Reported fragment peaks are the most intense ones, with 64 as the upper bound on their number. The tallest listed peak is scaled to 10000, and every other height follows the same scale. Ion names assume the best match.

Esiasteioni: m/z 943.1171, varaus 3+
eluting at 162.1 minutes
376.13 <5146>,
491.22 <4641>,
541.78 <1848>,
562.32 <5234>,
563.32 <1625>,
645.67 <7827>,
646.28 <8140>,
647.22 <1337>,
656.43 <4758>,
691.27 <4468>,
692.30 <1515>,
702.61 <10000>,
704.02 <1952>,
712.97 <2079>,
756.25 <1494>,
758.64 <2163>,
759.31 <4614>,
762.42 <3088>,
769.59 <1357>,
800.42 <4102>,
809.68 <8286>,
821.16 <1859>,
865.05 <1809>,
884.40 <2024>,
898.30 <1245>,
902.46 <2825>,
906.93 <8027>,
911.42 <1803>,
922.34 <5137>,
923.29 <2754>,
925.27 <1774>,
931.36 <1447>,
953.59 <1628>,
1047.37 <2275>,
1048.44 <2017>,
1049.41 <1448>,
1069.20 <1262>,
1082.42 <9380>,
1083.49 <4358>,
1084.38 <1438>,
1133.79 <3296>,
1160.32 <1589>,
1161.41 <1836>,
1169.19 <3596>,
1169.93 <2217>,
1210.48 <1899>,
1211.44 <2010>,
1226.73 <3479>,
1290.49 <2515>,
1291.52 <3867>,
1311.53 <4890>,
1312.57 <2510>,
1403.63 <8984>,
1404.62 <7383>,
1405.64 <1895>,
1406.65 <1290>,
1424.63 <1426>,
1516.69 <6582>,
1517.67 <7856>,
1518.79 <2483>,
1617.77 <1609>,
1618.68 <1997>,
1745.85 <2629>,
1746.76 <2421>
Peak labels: 702.61 (b9^2), 1082.42 (y7), 1403.63 (b9), 809.68 (b11^2), 1404.62 (b9 iso1), 1516.69 (b10), 562.32 (y3), 376.13 (y1), 922.34 (y6), 1311.53 (y9), 656.43 (y9^2), 491.22 (y2), 759.31 (b10^2), 691.27 (y4), 1083.49 (y7 iso1), 800.42 (b11-H2O^2), 1169.19 (b17^2), 1226.73 (b18^2), 1133.79 (b16^2), 762.42 (y5), 923.29 (y6 iso1), 1745.85 (b12), 1290.49 (b8), 1312.57 (y9 iso1), 1746.76 (b12 iso1), 1047.37 (b6), 712.97 (y10^2), 884.40 (b5), 1618.68 (b11 iso1), 704.02 (y10-H2O^2), 1210.48 (y8), 541.78 (y7^2), 1161.41 (b7), 953.59 (b13^2), 563.32 (y3 iso1), 1617.77 (b11), 692.30 (y4 iso1), 756.25 (b4), 1424.63 (y10), 769.59 (y11^2), 1069.20 (b15^2)
What it could be: {"(tmt)-YYAEQYNEILTQC(cam)C(cam)AEADK(tmt)": "99%"}
Modified residues: a TMT 6/10/11-plex tag on the N-terminus, carbamidomethylation on C13, carbamidomethylation on C14 and a TMT 6/10/11-plex tag on K19
Elemental formula: C117[13C]8H189N27[15N]2O41S2
Monoisotopic mass: 2826.3246 Da
Precursor error: +1.7 ppm
Share of listed intensity explained: 69%
Bonds covered: 15 of 18
Protein match: Albumin (Alb, P07724)
Protein positions: 180-198
Protein's organism: Mus musculus
Observed mass: 2826.329 Da

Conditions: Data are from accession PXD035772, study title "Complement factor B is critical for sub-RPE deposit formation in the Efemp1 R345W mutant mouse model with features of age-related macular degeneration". Material from Mus musculus was analysed. Digestion: trypsin. Spectra from Orbitrap Fusion Lumos, fragmentation method CID. Fragment m/z values are accurate only to about 0.5.